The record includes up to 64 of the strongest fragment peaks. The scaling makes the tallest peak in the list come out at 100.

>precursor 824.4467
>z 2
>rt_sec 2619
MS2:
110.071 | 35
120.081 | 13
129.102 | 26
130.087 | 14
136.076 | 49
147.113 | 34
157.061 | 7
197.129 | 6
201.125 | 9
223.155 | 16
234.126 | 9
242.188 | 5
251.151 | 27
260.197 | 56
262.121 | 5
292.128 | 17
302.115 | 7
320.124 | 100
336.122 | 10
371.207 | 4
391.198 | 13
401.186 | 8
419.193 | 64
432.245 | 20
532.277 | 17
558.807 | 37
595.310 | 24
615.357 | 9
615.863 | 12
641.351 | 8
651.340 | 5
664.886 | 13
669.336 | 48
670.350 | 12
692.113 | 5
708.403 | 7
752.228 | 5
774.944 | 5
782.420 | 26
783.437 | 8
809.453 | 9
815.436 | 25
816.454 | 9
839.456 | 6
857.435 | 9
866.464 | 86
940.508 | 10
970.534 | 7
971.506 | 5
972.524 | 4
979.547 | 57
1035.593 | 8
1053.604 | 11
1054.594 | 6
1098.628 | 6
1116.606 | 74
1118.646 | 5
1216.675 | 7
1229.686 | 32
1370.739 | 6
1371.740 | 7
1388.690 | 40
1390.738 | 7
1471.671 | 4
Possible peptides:
  (ac)-GGYVLHIGTIYGDLK, very likely
Modifications: acetylation on the N-terminus | Molecular formula: C77H118N18O22 | Calculated monoisotopic mass: 1646.8668 Da | Error: +7.3 ppm | Matched intensity: 80% | Organism: Homo sapiens | Precursor neutral mass: 1646.879 Da | Residues the ladder does not order: G1-G2, G8-I10, G12-D13
Ion assignments:
110.071 → imm. H
129.102 → y1-H2O
130.087 → y1-NH3
136.076 → imm. Y
147.113 → y1
157.061 → b2
223.155 → LH-CO internal
242.188 → y2-H2O
251.151 → LH internal
260.197 → y2
292.128 → a3
302.115 → b3-H2O
320.124 → b3
336.122 → YGD internal
391.198 → a4
401.186 → b4-H2O
419.193 → b4
432.245 → y4
532.277 → b5
558.807 → y10++
595.310 → y5
664.886 → y12++
669.336 → b6
782.420 → b7
815.436 → precursor-H2O++
866.464 → y8
979.547 → y9
1116.606 → y10
1229.686 → y11
1388.690 → b13

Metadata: Taxon: Homo sapiens. The digestion used trypsin. Fragmentation method: HCD.